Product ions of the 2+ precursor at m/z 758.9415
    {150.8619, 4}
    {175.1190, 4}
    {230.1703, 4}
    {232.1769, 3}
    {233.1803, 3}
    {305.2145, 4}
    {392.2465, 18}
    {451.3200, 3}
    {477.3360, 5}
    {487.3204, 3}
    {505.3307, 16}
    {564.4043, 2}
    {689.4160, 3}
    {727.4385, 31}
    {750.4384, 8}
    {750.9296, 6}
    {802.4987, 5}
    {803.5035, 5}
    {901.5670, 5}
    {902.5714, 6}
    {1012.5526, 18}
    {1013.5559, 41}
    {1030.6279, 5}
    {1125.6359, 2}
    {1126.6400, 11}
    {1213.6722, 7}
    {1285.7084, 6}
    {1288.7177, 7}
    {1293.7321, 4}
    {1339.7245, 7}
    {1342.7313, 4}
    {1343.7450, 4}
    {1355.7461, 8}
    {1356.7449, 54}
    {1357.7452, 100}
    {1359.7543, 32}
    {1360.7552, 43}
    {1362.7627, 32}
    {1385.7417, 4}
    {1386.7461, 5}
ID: [+304.2071]-SLPSLVQQQGR (secure, 99%)
Mods: a TMTpro tag on the N-terminus | Theoretical neutral mass: 1515.8694 Da | Intensity explained: 16% | Cleavages seen: 6 of 10 | Source protein: Neurochondrin (Ncdn, Q9Z0E0) | Precursor neutral mass: 1515.868 Da | Termini: one end was not made by the enzyme | Residues whose order the peaks leave open: P3-S4, Q7-G10
Peak assignments: 175.1190 y1, 1012.5526 y9, 1125.6359 y10, 392.2465 b1, 505.3307 b2, 689.4160 b4, 802.4987 b5, 901.5670 b6, 487.3204 b2-H2O, 477.3360 a2, 305.2145 whole tag

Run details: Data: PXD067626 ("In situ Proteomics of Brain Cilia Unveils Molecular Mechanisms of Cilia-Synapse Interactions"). Source species: Mus musculus. Sample conditions: extract: streptavidin-enriched biotinylated proteins; fraction: fraction 9. Protease used: trypsin. Dissociation method: HCD.